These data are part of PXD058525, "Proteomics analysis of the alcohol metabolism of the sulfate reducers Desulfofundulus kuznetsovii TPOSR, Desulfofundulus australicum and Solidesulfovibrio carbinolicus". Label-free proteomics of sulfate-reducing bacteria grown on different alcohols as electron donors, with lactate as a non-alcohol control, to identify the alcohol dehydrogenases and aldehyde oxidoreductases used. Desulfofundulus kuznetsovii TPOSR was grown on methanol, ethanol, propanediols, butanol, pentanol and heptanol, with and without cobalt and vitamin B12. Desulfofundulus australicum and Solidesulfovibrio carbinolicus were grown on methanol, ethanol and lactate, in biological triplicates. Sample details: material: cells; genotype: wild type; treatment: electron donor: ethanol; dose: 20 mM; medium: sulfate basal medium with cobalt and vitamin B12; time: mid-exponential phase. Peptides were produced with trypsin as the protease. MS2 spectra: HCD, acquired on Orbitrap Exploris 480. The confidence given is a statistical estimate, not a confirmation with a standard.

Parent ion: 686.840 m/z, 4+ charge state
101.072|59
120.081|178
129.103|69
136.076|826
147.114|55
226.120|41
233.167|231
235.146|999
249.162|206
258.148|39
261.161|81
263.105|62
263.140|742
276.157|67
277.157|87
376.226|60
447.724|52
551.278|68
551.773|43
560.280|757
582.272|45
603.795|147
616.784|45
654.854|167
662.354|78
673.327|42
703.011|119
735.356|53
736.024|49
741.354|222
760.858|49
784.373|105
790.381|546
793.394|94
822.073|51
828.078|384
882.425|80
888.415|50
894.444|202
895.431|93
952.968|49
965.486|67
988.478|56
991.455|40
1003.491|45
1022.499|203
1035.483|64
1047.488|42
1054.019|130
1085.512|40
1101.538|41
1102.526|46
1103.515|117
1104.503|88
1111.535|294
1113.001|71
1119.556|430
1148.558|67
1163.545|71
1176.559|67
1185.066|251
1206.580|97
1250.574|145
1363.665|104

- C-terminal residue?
  Lysine, K.

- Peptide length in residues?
  24 residues in total.

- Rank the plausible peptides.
  VYIFDTTLRDGEQSPGATMTREEK (99%)

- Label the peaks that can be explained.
  101.072 immonium Q | 120.081 immonium F | 129.103 y1-H2O+ | 136.076 immonium Y | 147.114 y1+ | 226.120 internal-PGA | 233.167 internal-IF-CO | 235.146 a2+ | 249.162 internal-YI-CO | 258.148 y2-H2O+ | 261.161 internal-IF | 263.105 internal-FD | 263.140 b2+ | 276.157 y2+ | 277.157 internal-YI | 376.226 b3+ | 447.724 y7++ | 551.278 y10-H2O++ | 551.773 y10-NH3++ | 560.280 y10++ | 603.795 y11++ | 662.354 y5+ | 703.011 y19+++ | 741.354 y20+++ | 760.858 y14++ | 790.381 y21+++ | 793.394 y6+ | 828.078 y22+++ | 882.425 y23+++ | 894.444 y7+ | 952.968 y17++ | 965.486 y8+ | 1003.491 y18++ | 1022.499 y9+ | 1054.019 y19++ | 1101.538 y10-H2O+ | 1102.526 y10-NH3+ | 1111.535 y20++ | 1119.556 y10+ | 1176.559 y21-NH3++ | 1185.066 y21++ | 1206.580 y11+

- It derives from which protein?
  2-isopropylmalate synthase (leuA, A0A4P6HM07, Solidesulfovibrio carbinolicus), residues 7 to 30.

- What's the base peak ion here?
  You are looking at a2+ at m/z 235.146, which corresponds to the first 2 residues (VY), charge 1+, minus CO.

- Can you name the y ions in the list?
  y1, y2, y5, y6, y7, y8, y9, y10, y11, y14, y17, y18, y19, y20, y21, y22 and y23.